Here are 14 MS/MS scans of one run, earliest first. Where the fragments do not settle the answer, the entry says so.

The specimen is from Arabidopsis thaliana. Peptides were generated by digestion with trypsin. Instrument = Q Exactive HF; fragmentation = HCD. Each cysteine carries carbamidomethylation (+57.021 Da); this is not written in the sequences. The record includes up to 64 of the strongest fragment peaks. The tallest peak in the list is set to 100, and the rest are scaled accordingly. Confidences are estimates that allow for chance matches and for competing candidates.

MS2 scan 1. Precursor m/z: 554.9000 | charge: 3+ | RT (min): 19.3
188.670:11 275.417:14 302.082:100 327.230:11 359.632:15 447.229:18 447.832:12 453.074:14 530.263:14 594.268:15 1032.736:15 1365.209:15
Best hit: HEDENAGDTVM(ox)GQSR at M+1
Posterior probability: 0.60
Next best: other - 0.40
Fragment ions:
447.229  y4
594.268  y5

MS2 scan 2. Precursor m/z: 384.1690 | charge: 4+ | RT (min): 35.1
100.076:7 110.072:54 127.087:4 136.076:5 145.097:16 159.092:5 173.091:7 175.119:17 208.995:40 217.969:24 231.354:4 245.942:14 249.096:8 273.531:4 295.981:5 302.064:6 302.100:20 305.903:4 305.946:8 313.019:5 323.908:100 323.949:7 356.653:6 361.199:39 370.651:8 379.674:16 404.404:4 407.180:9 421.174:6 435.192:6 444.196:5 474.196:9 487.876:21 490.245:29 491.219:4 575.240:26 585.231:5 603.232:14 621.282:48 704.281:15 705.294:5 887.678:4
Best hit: ATSRDDEHMEWR at M+1
Posterior probability: 0.99
Next best: none
Calculated mass: 1531.6474 Da; Bond coverage: 8 of 11; Protein match: Polyadenylation and cleavage factor homolog 4 (PCFS4, Q0WPF2); Location: 287-298; Species: Arabidopsis thaliana
Fragment ions:
110.072  H immonium
145.097  a2
159.092  W immonium
173.091  b2
175.119  y1
361.199  y2
379.674  y5^2+
435.192  y6-18^2+
444.196  y6^2+
474.196  SRDD internal
487.876  y11^3+
490.245  y3
621.282  y4

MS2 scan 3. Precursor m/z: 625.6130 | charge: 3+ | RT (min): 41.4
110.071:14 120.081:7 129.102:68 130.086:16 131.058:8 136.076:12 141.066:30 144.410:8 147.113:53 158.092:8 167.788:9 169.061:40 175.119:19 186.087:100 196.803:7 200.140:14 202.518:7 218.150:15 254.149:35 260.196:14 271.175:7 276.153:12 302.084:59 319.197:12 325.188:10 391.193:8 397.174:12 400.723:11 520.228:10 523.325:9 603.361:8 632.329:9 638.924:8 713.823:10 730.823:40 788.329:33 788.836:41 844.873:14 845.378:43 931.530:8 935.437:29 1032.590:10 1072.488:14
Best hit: ANLDMEQHSSENEEIK at M+1
Posterior probability: 0.99
Next best: none
Calculated mass: 1872.8160 Da; Bond coverage: 8 of 15
Fragment ions:
110.071  H immonium
129.102  y1-18
130.086  y1-17
147.113  y1
158.092  a2
169.061  b2-17
186.087  b2
260.196  y2
271.175  a3
397.174  b4-17
632.329  y5
730.823  y12^2+
788.329  y13^2+
788.836  y13^2+ iso1
844.873  y14^2+
845.378  y14^2+ iso1
935.437  y8
1072.488  y9

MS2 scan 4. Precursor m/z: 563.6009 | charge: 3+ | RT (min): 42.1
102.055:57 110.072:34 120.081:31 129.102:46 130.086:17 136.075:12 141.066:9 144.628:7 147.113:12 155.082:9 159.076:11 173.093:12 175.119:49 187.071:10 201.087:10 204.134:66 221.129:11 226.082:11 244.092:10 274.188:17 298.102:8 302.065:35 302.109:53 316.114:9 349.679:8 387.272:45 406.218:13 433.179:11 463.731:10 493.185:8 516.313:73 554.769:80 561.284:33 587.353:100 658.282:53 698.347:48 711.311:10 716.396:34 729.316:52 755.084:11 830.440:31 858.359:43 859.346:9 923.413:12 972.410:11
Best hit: ERQEDAENEAELVR at M+1
Posterior probability: 0.99
Next best: none
Calculated mass: 1686.7809 Da; Bond coverage: 9 of 13
Fragment ions:
102.055  a1
159.076  DA-28 internal
173.093  AE-28 internal
175.119  y1
187.071  DA internal
201.087  AE internal
226.082  EN-18 internal
244.092  EN internal
274.188  y2
298.102  EDA-18 internal
316.114  EDA internal
387.272  y3
516.313  y4
587.353  y5
658.282  b5
711.311  b6-18
716.396  y6
729.316  b6
830.440  y7
858.359  b7
972.410  b8

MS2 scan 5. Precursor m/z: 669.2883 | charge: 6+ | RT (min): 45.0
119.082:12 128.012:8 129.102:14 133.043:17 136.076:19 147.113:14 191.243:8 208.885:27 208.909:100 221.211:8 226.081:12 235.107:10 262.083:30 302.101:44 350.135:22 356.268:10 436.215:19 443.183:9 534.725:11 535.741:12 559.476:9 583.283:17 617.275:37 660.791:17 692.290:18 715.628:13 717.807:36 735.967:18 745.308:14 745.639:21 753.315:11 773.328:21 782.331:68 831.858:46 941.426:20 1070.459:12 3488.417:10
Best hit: TCNEPEKPETENHHQQNCLVENSYEDDKFSSSR at M+2
Posterior probability: 0.30
Next best: TCN(deam)EPEKPETENHHQQNCLVENSYEDDKFSSSR at M+1 - 0.20; TCNEPEKPETEN(deam)HHQQNCLVENSYEDDKFSSSR at M+1 - 0.15; TCNEPEKPETENHHQQN(deam)CLVENSYEDDKFSSSR at M+1 - 0.15; other - 0.20
Fragment ions for the leading candidate:
133.043  C(cam) immonium
136.076  Y immonium
235.107  FS internal
262.083  b2
436.215  y4
534.725  b9-17^2+
535.741  y9^2+
583.283  y5
617.275  y10^2+
660.791  y11^2+
717.807  y12^2+
745.308  b18^3+
745.639  b18^3+ iso1
773.328  y13-18^2+
782.331  y13^2+
831.858  y14^2+
941.426  y8
1070.459  y9

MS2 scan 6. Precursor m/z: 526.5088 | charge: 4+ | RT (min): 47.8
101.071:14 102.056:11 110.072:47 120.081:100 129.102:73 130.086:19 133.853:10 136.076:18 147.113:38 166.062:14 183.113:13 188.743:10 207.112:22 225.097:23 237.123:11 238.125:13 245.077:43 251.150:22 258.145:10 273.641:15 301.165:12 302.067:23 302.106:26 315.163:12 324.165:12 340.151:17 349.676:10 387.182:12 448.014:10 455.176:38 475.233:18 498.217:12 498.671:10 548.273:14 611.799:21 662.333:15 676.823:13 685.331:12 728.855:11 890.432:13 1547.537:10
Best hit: LHSHATSFGFQEVKEEEK
Posterior probability: 0.99
Next best: none
Calculated mass: 2102.0069 Da; Bond coverage: 9 of 17; Protein match: 2-methoxy-6-polyprenyl-1,4-benzoquinol methylase, mitochondrial (COQ5, Q9LVC8); Location: 24-41; Species: Arabidopsis thaliana
Fragment ions:
101.071  Q immonium
102.056  E immonium
110.072  H immonium
120.081  F immonium
129.102  y1-18
130.086  y1-17
147.113  y1
225.097  HS internal
238.125  b4^2+
251.150  b2
258.145  y2-18
273.641  b5^2+
315.163  b6-18^2+
324.165  b6^2+
387.182  y3-18
475.233  b4
611.799  y10^2+
662.333  y5
676.823  y11-17^2+
685.331  y11^2+
728.855  y12^2+
890.432  y7

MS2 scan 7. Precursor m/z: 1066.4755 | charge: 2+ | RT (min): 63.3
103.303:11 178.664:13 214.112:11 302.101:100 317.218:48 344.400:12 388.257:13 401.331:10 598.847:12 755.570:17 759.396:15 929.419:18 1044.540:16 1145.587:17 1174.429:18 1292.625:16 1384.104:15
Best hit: WSYGTDQM(ox)TGIDDANAAAVK at M+2
Posterior probability: 0.75
Next best: W(ox)SYGTDQMTGIDDANAAAVK at M+2 - 0.05; WSYGTDQ(deam)M(ox)TGIDDANAAAVK at M+1 - 0.05
Fragment ions for the leading candidate:
302.101  DDA internal
317.218  y3
388.257  y4
759.396  y8
1044.540  y11
1145.587  y12
1292.625  y13

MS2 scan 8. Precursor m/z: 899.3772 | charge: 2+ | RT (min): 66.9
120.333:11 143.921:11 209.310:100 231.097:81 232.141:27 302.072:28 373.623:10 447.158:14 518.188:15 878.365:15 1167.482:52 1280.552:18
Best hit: AMDEAIAAM(ox)N(deam)GMDLDGR
Posterior probability: 0.75
Next best: other - 0.25
Fragment ions:
232.141  y2
447.158  b4
518.188  b5
878.365  y8
1167.482  y11
1280.552  y12

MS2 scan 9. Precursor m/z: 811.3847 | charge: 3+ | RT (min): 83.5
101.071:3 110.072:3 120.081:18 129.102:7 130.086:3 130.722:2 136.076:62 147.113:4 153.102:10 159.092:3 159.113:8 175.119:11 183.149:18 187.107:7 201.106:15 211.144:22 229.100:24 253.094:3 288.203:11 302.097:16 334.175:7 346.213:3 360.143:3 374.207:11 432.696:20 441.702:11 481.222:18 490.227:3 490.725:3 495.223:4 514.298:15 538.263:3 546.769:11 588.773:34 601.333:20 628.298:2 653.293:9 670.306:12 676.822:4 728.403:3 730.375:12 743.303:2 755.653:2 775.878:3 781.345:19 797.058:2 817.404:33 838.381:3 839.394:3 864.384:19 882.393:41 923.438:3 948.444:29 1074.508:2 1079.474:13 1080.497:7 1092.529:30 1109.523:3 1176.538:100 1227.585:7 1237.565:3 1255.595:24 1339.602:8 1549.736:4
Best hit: HDLESAQTPLYPMMSESPELR at M+1
Posterior probability: 0.99
Next best: none
Calculated mass: 2430.1195 Da; Bond coverage: 16 of 20
Fragment ions:
101.071  Q immonium
110.072  H immonium
136.076  Y immonium
175.119  y1
183.149  PL-28 internal
201.106  PM-28 internal
211.144  PL internal
229.100  PM internal
253.094  b2
288.203  y2
360.143  PMM internal
374.207  PLY internal
432.696  b8-18^2+
441.702  b8^2+
481.222  b9-18^2+
490.227  b9^2+
490.725  b9^2+ iso1
495.223  b4
514.298  y4
538.263  b10-17^2+
546.769  b10^2+
588.773  y10^2+
601.333  y5
628.298  b11^2+
653.293  b6
670.306  y11^2+
676.822  b12^2+
730.375  y6
781.345  b7
817.404  y7
864.384  b8-18
882.393  b8
948.444  y8
1074.508  b10-18
1079.474  y9
1092.529  b10
1176.538  y10
1255.595  b11
1339.602  y11
1549.736  y13

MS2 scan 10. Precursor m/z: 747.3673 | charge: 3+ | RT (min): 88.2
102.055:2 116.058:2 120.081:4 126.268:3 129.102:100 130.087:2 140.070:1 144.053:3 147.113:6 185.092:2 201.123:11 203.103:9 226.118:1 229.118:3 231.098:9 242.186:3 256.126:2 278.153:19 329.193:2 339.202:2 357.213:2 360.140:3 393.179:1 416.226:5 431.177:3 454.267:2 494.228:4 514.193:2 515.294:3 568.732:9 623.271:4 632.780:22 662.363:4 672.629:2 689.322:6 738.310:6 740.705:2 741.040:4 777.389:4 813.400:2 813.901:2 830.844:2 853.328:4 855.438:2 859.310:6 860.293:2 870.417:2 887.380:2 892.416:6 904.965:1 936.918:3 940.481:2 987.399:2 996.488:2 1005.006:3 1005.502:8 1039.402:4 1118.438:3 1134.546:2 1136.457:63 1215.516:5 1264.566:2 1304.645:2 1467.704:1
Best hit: TEEAVNKYGLELDDFVSGPR at M+1
Posterior probability: 0.99
Next best: none
Calculated mass: 2238.0804 Da; Bond coverage: 13 of 19
Fragment ions:
102.055  E immonium
120.081  F immonium
203.103  a2
231.098  b2
329.193  y3
360.140  b3
416.226  y4
431.177  b4
515.294  y5
662.363  y6
777.389  y7
892.416  y8
904.965  y16^2+
940.481  y17^2+
996.488  y18-17^2+
1005.006  y18^2+
1005.502  y9
1134.546  y10
1304.645  y12
1467.704  y13

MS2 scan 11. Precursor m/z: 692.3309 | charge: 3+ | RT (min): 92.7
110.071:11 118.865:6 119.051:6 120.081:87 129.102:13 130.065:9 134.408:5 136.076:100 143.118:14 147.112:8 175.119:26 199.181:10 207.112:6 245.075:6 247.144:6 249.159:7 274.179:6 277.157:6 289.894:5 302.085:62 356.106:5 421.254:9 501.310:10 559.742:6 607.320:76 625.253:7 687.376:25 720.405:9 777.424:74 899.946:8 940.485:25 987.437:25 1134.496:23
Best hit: KGNSQVEEDFYGLGEFVR at M+1
Posterior probability: 0.90
Next best: none
Calculated mass: 2072.9803 Da; Bond coverage: 7 of 17
Fragment ions:
120.081  F immonium
136.076  Y immonium
175.119  y1
245.075  ED internal
247.144  FV internal
421.254  y3
607.320  y5
720.405  y6
777.424  y7
940.485  y8
987.437  b9
1134.496  b10

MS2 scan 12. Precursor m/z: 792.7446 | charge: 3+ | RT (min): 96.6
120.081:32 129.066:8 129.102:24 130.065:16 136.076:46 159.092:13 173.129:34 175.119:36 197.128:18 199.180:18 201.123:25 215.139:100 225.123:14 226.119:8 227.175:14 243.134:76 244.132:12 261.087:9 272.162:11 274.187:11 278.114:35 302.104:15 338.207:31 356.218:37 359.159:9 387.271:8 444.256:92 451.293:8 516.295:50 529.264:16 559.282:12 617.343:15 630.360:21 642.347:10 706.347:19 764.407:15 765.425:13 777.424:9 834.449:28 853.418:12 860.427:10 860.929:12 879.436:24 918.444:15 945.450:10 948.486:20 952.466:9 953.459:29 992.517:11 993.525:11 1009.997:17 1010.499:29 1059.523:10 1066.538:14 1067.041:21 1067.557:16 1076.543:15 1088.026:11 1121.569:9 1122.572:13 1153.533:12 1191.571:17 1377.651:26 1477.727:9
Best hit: EILLADDKVWDQNGFNEIVR at M+2
Posterior probability: 0.99
Next best: none
Calculated mass: 2373.1965 Da; Bond coverage: 14 of 19
Fragment ions:
120.081  F immonium
159.092  W immonium
175.119  y1
199.180  IL-28 internal
215.139  a2
225.123  b2-18
227.175  IL internal
243.134  b2
274.187  y2
338.207  b3-18
356.218  b3
359.159  DDK internal
387.271  y3
451.293  b4-18
630.360  y5
777.424  y6
834.449  y7
860.427  y14^2+
860.929  y14^2+ iso1
948.486  y8
953.459  y16^2+
1009.997  y17^2+
1010.499  y17^2+ iso1
1059.523  y9-17
1066.538  y18^2+
1067.041  y18^2+ iso1
1076.543  y9
1191.571  y10
1377.651  y11

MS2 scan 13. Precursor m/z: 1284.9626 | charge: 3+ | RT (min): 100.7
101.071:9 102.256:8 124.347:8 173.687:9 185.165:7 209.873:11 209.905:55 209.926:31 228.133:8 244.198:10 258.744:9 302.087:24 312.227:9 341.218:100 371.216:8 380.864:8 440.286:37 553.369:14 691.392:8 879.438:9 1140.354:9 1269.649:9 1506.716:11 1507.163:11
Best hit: VGAIVEDINQSADVENEGLNKDGVDGKYADEATTSVK at M+2
Posterior probability: 0.50
Next best: other - 0.50
Fragment ions:
101.071  Q immonium
228.133  b3
341.218  b4
440.286  b5
1269.649  y12

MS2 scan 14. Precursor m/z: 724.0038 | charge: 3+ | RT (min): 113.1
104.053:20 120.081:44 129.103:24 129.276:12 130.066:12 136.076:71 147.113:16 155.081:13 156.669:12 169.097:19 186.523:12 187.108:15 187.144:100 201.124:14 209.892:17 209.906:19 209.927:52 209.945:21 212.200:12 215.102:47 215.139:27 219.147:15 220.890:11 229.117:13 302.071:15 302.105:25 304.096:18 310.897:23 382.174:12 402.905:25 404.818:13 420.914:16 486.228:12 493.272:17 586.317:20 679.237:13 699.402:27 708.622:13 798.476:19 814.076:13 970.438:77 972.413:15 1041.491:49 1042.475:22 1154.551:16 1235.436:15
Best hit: VDMGMFYAVIAPLCGGHSDK at M+2
Posterior probability: 0.90
Next best: none
Calculated mass: 2166.9901 Da; Bond coverage: 5 of 19
Fragment ions:
104.053  M immonium
120.081  F immonium
129.103  y1-18
136.076  Y immonium
147.113  y1
187.108  a2
215.102  b2
304.096  DMG internal
382.174  FYA internal
486.228  y4
970.438  y9
1154.551  y11